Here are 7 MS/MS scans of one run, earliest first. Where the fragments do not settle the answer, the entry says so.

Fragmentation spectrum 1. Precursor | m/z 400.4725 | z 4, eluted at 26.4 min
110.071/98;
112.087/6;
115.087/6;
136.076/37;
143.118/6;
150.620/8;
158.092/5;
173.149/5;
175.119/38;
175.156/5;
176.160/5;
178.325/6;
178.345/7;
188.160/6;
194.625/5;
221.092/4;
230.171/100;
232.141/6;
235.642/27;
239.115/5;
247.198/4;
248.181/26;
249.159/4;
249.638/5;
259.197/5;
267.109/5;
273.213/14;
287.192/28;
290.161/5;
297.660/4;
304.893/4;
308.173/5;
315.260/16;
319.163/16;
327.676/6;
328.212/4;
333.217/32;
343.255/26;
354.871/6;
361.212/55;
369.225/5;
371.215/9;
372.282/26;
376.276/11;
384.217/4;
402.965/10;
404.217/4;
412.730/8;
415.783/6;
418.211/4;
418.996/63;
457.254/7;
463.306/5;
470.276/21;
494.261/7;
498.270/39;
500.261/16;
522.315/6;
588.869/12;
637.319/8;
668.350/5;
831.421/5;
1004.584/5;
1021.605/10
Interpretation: [TMT6plex]-MHLYGLHEGRR selected as M+1, probability 0.99
Matched peaks: Imm-H = 110.071, Imm-R-NH3 = 112.087, Imm-Y = 136.076, y1-NH3+ = 158.092, y1+ = 175.119, y3++ = 194.625, YG internal = 221.092, tag ion = 230.171, HE-CO internal = 239.115, b2++ = 249.638, HE internal = 267.109, GLH internal = 308.173, y5-NH3++ = 319.163, y5++ = 327.676, a1+ = 333.217, b1+ = 361.212, y3-NH3+ = 371.215, y6++ = 384.217, b8+++ = 404.217, y7++ = 412.730, a2+ = 470.276, y8++ = 494.261, b2+ = 498.270, y4-NH3+ = 500.261, y5-NH3+ = 637.319

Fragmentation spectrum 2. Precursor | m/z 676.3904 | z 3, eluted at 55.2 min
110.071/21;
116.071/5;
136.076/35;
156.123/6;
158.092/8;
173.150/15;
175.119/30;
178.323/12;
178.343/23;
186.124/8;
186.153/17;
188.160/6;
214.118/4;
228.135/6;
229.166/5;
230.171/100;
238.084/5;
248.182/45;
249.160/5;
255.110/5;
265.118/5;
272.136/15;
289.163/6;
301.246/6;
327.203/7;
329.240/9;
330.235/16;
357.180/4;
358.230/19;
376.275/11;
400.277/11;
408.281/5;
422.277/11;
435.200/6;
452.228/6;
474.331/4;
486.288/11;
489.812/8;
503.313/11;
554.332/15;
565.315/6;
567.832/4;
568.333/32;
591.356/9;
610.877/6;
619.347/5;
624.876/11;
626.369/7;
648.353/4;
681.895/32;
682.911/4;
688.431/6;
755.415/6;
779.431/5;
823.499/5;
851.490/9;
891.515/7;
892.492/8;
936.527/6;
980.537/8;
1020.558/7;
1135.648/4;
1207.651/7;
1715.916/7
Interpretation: [TMT6plex]-QQK[TMT6plex]YEINVLYNR selected as M+1, probability 0.99
Matched peaks: Imm-Y = 136.076, y1-NH3+ = 158.092, y1+ = 175.119, tag ion = 230.171, y2-NH3+ = 272.136, y2+ = 289.163, INV internal = 327.203, a1+ = 330.235, EIN internal = 357.180, b1+ = 358.230, b3++ = 422.277, y3-NH3+ = 435.200, y3+ = 452.228, b2+ = 486.288, y4+ = 565.315, b5++ = 568.333, b6++ = 624.876, b7++ = 681.895, y7+ = 891.515, y8+ = 1020.558, b5+ = 1135.648

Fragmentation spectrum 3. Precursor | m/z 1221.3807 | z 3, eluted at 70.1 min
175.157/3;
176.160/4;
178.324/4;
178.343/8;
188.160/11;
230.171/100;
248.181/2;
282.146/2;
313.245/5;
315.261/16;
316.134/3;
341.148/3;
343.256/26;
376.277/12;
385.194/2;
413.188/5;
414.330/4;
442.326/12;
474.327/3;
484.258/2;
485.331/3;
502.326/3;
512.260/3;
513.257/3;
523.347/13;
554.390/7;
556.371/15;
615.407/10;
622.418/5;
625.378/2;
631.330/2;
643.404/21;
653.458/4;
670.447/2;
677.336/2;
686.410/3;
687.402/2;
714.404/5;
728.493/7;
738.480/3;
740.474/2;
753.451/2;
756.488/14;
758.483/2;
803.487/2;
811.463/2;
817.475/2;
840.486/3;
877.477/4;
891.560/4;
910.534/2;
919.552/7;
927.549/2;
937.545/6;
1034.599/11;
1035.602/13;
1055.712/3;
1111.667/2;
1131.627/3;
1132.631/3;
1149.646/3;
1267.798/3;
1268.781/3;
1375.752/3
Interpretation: [TMT6plex]-LVNSLYPDGSK[TMT6plex]PVK[TMT6plex]VPENPPSMVFK[TMT6plex] selected as M+3, probability 0.98
Matched peaks: tag ion = 230.171, PPS internal = 282.146, a1+ = 315.261, PSM internal = 316.134, PEN internal = 341.148, b1+ = 343.256, y1+ = 376.277, PPSM internal = 413.188, a2+ = 414.330, b2+ = 442.326, GSK[TMT6plex] internal = 502.326, PPSMV internal = 512.260, y2+ = 523.347, K[TMT6plex]PV internal = 554.390, b3+ = 556.371, a4+ = 615.407, y3+ = 622.418, b4+ = 643.404, PVK[TMT6plex]V internal = 653.458, PDGSK[TMT6plex] internal = 714.404, a5+ = 728.493, b5-H2O+ = 738.480, y4+ = 753.451, b5+ = 756.488, y5+ = 840.486, a6+ = 891.560, b6+ = 919.552, y6+ = 937.545, y7+ = 1034.599, y7+ isotope = 1035.602, b8+ = 1131.627, b8+ isotope = 1132.631

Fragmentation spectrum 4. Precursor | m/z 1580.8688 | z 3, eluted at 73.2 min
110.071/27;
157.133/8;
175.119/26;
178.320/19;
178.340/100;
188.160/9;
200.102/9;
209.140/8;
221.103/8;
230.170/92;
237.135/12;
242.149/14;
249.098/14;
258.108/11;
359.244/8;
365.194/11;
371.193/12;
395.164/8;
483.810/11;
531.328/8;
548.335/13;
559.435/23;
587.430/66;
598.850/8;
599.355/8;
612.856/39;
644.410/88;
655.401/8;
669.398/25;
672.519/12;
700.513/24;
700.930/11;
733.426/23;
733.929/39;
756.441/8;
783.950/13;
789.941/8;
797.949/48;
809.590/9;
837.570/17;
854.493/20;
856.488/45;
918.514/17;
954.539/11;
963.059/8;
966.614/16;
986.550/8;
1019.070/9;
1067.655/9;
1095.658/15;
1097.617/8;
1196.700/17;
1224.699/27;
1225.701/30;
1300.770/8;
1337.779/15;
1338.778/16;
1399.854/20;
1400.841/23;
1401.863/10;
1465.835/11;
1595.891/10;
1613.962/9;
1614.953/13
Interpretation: [TMT6plex]-K[TMT6plex]LHEEEIQELQAQIQEQHVQ[Deamidated]IDVDVSK[TMT6plex]PDLTAALR selected as M+1, probability 0.20; or [TMT6plex]-K[TMT6plex]LHEEEIQELQAQIQ[Deamidated]EQHVQIDVDVSK[TMT6plex]PDLTAALR selected as M+1, probability 0.20; or [TMT6plex]-K[TMT6plex]LHEEEIQELQAQIQEQ[Deamidated]HVQIDVDVSK[TMT6plex]PDLTAALR selected as M+1, probability 0.20; or [TMT6plex]-K[TMT6plex]LHEEEIQELQAQ[Deamidated]IQEQHVQIDVDVSK[TMT6plex]PDLTAALR selected as M+1, probability 0.15
Matched peaks (top candidate): Imm-H = 110.071, y1+ = 175.119, QA internal = 200.102, HV-CO internal = 209.140, tag ion = 230.170, HV internal = 237.135, IQ internal = 242.149, QE internal = 258.108, y3+ = 359.244, QHV internal = 365.194, EIQ internal = 371.193, b4++ = 483.810, y5+ = 531.328, b5++ = 548.335, a1+ = 559.435, b1+ = 587.430, b6++ = 612.856, y6+ = 644.410, b7++ = 669.398, a2+ = 672.519, b2+ = 700.513, b8++ = 733.426, b8++ isotope = 733.929, b9++ = 797.949, a3+ = 809.590, b3+ = 837.570, b10++ = 854.493, y8+ = 856.488, b11++ = 918.514, b4+ = 966.614, b5+ = 1095.658, a6+ = 1196.700, b6+ = 1224.699, b6+ isotope = 1225.701, y10+ = 1300.770, b7+ = 1337.779, b7+ isotope = 1338.778, y11+ = 1399.854, b8+ = 1465.835, y13+ = 1613.962, y13+ isotope = 1614.953

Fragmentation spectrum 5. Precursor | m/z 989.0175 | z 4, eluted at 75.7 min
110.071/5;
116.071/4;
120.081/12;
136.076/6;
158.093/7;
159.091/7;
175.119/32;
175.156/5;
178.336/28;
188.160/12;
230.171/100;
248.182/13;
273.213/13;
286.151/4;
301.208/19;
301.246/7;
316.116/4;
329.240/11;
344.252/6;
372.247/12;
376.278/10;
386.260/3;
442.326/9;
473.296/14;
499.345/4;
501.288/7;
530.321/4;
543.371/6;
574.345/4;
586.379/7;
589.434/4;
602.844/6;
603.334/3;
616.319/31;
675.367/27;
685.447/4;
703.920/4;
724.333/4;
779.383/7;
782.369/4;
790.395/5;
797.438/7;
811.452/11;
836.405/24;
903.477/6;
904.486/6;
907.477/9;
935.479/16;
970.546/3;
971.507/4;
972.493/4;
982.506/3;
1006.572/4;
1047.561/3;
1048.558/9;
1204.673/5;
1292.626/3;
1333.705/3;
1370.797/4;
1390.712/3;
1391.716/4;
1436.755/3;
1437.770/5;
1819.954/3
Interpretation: [TMT6plex]-AAEDYGVIK[TMT6plex]TDM[Oxidation]FQTVDLFEGK[TMT6plex]DMAAVQR selected as M+1, probability 0.90; or [TMT6plex]-AAEDYGVIK[TMT6plex]TDM[Oxidation]FQ[Deamidated]TVDLFEGK[TMT6plex]DMAAVQR, probability 0.05
Matched peaks (top candidate): Imm-F = 120.081, Imm-Y = 136.076, y1-NH3+ = 158.093, y1+ = 175.119, tag ion = 230.171, a1+ = 273.213, y2-NH3+ = 286.151, b1+ = 301.208, AED internal = 316.116, a2+ = 344.252, b2+ = 372.247, a3+ = 473.296, b3+ = 501.288, GK[TMT6plex]D internal = 530.321, K[TMT6plex]TD internal = 574.345, y9++ = 602.844, y14+++ = 603.334, b4+ = 616.319, y6+ = 675.367, b5+ = 779.383, y7+ = 790.395, y12++ = 797.438, b11++ = 811.452, b6+ = 836.405, y14++ = 904.486, a7+ = 907.477, b7+ = 935.479, b8+ = 1048.558, y9+ = 1204.673, y10+ = 1333.705

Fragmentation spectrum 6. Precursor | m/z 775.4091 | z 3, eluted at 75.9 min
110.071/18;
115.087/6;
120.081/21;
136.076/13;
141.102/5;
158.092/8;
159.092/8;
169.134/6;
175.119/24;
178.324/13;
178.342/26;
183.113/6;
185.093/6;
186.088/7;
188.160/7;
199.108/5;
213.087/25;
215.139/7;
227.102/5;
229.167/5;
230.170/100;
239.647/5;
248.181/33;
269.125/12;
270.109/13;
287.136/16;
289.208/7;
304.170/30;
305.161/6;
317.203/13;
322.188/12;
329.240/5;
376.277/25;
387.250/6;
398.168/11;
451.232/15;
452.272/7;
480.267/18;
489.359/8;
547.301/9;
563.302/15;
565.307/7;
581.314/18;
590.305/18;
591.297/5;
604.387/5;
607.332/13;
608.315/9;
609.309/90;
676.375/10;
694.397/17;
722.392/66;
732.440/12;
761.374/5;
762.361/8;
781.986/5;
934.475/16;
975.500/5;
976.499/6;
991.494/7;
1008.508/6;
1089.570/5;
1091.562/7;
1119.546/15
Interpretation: [TMT6plex]-SYELPDGQVITIGN[Deamidated]ERFR, probability 0.90
Matched peaks: Imm-F = 120.081, Imm-Y = 136.076, y1-NH3+ = 158.092, y1+ = 175.119, PD-CO internal = 185.093, GQ internal = 186.088, PD internal = 213.087, IT internal = 215.139, tag ion = 230.170, y3++ = 239.647, PDG internal = 270.109, a1+ = 289.208, y4++ = 304.170, y2-NH3+ = 305.161, b1+ = 317.203, y2+ = 322.188, PDGQ internal = 398.168, a2+ = 452.272, b2+ = 480.267, a3+ = 581.314, y4-NH3+ = 590.305, b3-H2O+ = 591.297, y4+ = 607.332, b3+ = 609.309, a4+ = 694.397, b4+ = 722.392, y6-H2O+ = 761.374, y6-NH3+ = 762.361, b6+ = 934.475, y8-H2O+ = 975.500, b7+ = 991.494, y9-NH3+ = 1089.570, a8+ = 1091.562, b8+ = 1119.546

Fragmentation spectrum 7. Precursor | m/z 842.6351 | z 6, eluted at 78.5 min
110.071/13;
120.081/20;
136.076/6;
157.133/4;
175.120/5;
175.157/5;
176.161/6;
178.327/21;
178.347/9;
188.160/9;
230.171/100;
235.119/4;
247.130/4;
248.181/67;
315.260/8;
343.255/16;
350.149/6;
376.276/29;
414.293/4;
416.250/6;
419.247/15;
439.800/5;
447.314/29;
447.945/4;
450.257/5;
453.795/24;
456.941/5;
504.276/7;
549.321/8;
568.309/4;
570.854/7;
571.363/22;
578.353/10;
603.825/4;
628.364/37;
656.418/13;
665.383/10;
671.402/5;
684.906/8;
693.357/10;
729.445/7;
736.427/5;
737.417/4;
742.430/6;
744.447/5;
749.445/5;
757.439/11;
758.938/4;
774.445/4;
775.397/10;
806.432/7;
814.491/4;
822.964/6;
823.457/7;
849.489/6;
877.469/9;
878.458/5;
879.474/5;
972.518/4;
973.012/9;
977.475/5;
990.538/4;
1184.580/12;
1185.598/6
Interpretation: [TMT6plex]-YGVK[TMT6plex]PHDIFEANDLFENTNHTQVQSTLLALASMAK[TMT6plex]TK[TMT6plex] selected as M+2, probability 0.75
Matched peaks: Imm-H = 110.071, Imm-F = 120.081, Imm-Y = 136.076, tag ion = 230.171, PHD internal = 350.149, y1+ = 376.276, b7+++ = 419.247, b2+ = 450.257, b4++ = 453.795, b8+++ = 456.941, b3+ = 549.321, b6++ = 570.854, b7++ = 628.364, b8++ = 684.906, b10++ = 822.964, b13++ = 973.012

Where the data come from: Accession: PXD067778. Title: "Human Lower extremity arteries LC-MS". Material from Homo sapiens was analysed. Sample details: material: lower extremity artery. Digestion: trypsin. Instrument: TripleTOF 5600; fragmentation: HCD.